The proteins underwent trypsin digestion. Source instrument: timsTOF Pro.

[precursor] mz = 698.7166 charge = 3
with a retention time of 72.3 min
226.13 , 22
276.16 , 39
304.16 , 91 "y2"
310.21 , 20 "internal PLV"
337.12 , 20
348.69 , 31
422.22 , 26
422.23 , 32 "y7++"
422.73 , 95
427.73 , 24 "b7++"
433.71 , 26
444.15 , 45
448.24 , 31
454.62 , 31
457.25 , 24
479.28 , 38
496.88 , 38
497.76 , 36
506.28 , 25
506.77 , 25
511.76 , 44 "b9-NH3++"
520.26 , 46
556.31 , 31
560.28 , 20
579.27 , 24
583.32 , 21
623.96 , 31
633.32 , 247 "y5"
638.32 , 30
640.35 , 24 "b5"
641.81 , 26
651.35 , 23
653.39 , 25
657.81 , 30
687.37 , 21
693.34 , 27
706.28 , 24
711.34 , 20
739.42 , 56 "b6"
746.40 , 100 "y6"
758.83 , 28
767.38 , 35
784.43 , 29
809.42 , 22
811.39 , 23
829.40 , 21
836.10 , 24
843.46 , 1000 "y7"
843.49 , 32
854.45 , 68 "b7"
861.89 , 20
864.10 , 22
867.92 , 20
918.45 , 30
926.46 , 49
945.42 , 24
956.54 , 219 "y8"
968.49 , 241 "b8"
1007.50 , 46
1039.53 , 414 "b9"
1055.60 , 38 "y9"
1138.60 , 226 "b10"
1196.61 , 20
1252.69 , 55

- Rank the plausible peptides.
    LC[Carbamidomethyl]RPLVDNAVIPITIDER (0.99)

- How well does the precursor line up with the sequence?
  The m/z should be 698.7174 in theory, so the error is -1.1 ppm.

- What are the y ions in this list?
  y2, y5, y6, y7, y8 and y9.